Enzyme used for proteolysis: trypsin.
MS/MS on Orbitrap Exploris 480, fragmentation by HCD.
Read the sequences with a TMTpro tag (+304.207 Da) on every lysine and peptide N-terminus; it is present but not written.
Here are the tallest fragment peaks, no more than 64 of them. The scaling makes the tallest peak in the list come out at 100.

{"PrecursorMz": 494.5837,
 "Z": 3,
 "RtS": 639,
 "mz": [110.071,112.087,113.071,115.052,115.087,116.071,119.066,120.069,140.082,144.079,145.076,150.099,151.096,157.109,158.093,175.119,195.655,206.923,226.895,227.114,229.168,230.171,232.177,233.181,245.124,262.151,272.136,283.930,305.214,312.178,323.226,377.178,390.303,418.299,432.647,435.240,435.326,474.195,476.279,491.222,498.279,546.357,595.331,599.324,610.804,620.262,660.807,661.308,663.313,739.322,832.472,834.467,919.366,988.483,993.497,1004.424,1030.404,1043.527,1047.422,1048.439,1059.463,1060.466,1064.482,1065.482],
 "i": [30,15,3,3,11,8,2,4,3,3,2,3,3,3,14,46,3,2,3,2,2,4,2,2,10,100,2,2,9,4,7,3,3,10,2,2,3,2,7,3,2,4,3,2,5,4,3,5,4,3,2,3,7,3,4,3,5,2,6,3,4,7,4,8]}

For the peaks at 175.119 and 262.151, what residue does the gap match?
They sit 87.032 apart, and that matches serine (S) (residue mass 87.032).

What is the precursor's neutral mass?
The calculation (m/z − 1.00728) × 3 returns 1480.729 Da.

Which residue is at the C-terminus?
The residue is arginine (R).

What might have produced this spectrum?
1. LQGCRENDSR (0.99)

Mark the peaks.
262.151 y2, 175.119 y1, 112.087 imm(R-NH3), 158.093 y1-NH3, 418.299 b1, 245.124 y2-NH3, 305.214 tag ion, 919.366 y8-NH3, 1047.422 y9-NH3, 610.804 b8(2+), 620.262 y5, 546.357 b2, 157.109 y1-H2O, 491.222 y4, 377.178 y3, 390.303 a1, 474.195 y4-NH3

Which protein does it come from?
Polypeptide N-acetylgalactosaminyltransferase 2 (GALNT2, Q10471), residues 510 to 519.

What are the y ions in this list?
y1, y2, y3, y4 and y5.

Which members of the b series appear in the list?
b1, b2 and b8.

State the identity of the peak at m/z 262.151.
The m/z 262.151 peak is y2, meaning the last 2 residues (SR), charge 1+.